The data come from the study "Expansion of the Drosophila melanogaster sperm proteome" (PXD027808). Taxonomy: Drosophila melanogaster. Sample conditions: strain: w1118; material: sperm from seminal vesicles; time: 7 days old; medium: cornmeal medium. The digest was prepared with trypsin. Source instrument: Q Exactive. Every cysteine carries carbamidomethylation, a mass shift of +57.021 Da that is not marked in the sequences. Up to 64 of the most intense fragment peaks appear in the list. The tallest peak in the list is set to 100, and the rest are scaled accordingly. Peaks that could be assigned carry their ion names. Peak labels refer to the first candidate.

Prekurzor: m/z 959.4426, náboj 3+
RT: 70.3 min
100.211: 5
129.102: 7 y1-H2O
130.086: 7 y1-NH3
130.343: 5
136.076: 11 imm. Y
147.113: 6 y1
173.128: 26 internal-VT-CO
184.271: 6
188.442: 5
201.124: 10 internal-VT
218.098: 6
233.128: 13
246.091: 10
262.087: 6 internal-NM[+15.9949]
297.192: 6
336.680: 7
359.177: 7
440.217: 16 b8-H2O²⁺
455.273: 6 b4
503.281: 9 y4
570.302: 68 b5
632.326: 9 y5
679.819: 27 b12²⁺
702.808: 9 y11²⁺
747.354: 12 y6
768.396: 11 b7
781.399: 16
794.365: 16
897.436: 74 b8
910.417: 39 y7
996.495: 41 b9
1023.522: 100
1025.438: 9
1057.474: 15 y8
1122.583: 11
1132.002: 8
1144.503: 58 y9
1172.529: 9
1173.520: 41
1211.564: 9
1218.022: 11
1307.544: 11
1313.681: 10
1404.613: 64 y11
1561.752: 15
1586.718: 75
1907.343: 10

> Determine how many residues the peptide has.
Number of residues: 24.

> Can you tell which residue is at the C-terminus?
Lysine, i.e. K.

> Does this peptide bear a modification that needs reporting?
Yes. Mods: oxidation on M12.

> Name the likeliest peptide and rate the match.
RVAQDPTEVTNM[+15.9949]NPYSFYDELQDK [0.99]

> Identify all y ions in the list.
y1, y4, y5, y6, y7, y8, y9 and y11.

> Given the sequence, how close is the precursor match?
The m/z calculates to 959.4396, so the error is +3.1 ppm.